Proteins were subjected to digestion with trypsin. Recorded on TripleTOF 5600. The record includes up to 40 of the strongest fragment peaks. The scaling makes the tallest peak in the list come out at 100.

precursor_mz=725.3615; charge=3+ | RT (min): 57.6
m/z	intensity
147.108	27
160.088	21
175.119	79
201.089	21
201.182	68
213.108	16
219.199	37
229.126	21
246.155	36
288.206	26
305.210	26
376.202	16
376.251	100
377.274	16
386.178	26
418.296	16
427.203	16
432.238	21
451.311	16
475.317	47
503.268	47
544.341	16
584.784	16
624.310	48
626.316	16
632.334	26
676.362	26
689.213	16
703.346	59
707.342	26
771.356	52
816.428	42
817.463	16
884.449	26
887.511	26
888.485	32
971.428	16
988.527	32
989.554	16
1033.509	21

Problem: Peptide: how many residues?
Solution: A total of 17 residues.

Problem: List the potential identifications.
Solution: (+304.21)-AVC(+45.99)M(+15.99)LSNTTAIAEAWAR - very high

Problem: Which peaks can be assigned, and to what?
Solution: 175.12 [y1]; 246.16 [y2]; 432.24 [y3]; 503.27 [y4]; 703.35 [y6]; 816.43 [y7]; 988.53 [y9]; 376.25 [b1]; 475.32 [b2]; 624.31 [b3]; 771.36 [b4]; 884.45 [b5]; 229.13 [y2-NH3]; 201.09 [internal AE]; 305.21 [tag ion]